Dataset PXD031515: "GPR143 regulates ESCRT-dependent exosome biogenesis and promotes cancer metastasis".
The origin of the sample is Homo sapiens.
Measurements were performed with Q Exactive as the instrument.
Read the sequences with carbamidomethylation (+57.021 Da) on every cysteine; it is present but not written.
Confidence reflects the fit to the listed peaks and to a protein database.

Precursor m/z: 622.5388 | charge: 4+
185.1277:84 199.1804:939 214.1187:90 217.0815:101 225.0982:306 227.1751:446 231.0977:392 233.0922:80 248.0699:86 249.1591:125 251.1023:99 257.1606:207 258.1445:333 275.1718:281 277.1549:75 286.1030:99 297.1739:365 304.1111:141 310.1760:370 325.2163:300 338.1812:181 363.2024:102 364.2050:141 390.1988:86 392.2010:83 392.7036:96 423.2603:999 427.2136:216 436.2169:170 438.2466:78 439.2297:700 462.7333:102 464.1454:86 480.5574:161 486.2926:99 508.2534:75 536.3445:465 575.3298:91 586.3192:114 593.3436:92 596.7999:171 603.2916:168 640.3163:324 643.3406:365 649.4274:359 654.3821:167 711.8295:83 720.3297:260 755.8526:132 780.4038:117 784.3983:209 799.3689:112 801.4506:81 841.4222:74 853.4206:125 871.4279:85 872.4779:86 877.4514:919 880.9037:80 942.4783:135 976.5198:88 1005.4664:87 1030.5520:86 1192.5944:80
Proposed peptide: [Acetyl]-SHLM[Oxidation]SLYSACSSEVPHGPVDQK, 0.99
PTMs: acetylation on the N-terminus and oxidation on M4
Chemical formula: C105H163N29O37S2
Calculated mass: 2486.1206 Da
Precursor mass error: +2.2 ppm
Intensity explained: 39%
Protein: BAG family molecular chaperone regulator 2 (BAG2, O95816)
Organism: Homo sapiens
Observed mass: 2486.126 Da
Residues the ladder does not order: S1-L6, S12-E13, P18-V19, Q21-K22
Assigned peaks: 275.17: y2; 390.20: y3; 586.32: y5; 643.34: y6; 780.40: y7; 877.45: y8; 439.23: y8^2+; 976.52: y9; 1192.59: y11; 596.80: y11^2+; 640.32: y12^2+; 427.21: y12^3+; 720.33: y13^2+; 480.56: y13^3+; 755.85: y14^2+; 799.37: y15^2+; 880.90: y16^2+; 257.16: y2-H2O; 258.14: y2-NH3; 286.10: int SSE-H2O; 304.11: int SSE; 464.15: int CSSE; 603.29: int PHGPVD